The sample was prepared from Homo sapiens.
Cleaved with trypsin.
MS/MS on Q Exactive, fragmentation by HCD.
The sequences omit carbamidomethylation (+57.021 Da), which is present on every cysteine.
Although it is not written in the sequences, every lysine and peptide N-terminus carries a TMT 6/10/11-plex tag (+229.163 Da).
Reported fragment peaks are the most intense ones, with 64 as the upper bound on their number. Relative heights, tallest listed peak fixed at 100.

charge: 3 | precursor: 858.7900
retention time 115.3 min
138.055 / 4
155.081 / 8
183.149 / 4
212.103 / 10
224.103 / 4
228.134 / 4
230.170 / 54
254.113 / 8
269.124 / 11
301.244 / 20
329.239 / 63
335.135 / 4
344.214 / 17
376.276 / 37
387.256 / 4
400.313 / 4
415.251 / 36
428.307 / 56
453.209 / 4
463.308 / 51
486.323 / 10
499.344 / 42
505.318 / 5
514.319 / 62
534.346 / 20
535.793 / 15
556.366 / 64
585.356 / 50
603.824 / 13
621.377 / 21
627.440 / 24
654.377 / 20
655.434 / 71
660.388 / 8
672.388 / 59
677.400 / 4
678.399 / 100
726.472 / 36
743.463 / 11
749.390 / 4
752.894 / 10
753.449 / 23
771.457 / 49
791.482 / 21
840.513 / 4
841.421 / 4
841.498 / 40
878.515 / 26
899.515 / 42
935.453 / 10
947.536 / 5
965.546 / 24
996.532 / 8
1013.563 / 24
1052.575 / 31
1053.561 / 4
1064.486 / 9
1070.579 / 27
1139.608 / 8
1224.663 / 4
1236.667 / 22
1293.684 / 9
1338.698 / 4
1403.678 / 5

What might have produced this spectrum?
NAVASVQNGPGGGPSSSSIGSASK (very strong, 99%)

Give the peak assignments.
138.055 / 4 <?>
155.081 / 8 <int GP>
183.149 / 4 <?>
212.103 / 10 <int GPG>
224.103 / 4 <?>
228.134 / 4 <int VQ>
230.170 / 54 <intact tag>
254.113 / 8 <?>
269.124 / 11 <int NGP>
301.244 / 20 <?>
329.239 / 63 <?>
335.135 / 4 <?>
344.214 / 17 <b(1)>
376.276 / 37 <y(1)>
387.256 / 4 <a(2)>
400.313 / 4 <?>
415.251 / 36 <b(2)>
428.307 / 56 <?>
453.209 / 4 <int PGGGPS>
463.308 / 51 <y(2)>
486.323 / 10 <a(3)>
499.344 / 42 <?>
505.318 / 5 <?>
514.319 / 62 <b(3)>
534.346 / 20 <y(3)>
535.793 / 15 <?>
556.366 / 64 <?>
585.356 / 50 <b(4)>
603.824 / 13 <?>
621.377 / 21 <y(4)>
627.440 / 24 <?>
654.377 / 20 <b(5)-H2O>
655.434 / 71 <?>
660.388 / 8 <y(5)-H2O>
672.388 / 59 <b(5)>
677.400 / 4 <?>
678.399 / 100 <y(5)>
726.472 / 36 <?>
743.463 / 11 <a(6)>
749.390 / 4 <?>
752.894 / 10 <y(15) 2+>
753.449 / 23 <b(6)-H2O>
771.457 / 49 <b(6)>
791.482 / 21 <y(6)>
840.513 / 4 <?>
841.421 / 4 <?>
841.498 / 40 <?>
878.515 / 26 <y(7)>
899.515 / 42 <b(7)>
935.453 / 10 <?>
947.536 / 5 <y(8)-H2O>
965.546 / 24 <y(8)>
996.532 / 8 <b(8)-NH3>
1013.563 / 24 <b(8)>
1052.575 / 31 <y(9)>
1053.561 / 4 <b(9)-NH3>
1064.486 / 9 <?>
1070.579 / 27 <b(9)>
1139.608 / 8 <y(10)>
1224.663 / 4 <b(11)>
1236.667 / 22 <y(11)>
1293.684 / 9 <y(12)>
1338.698 / 4 <b(13)>
1403.678 / 5 <?>

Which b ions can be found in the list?
b1, b2, b3, b4, b5, b6, b7, b8, b9, b11 and b13.

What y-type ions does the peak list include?
y1, y2, y3, y4, y5, y6, y7, y8, y9, y10, y11, y12 and y15.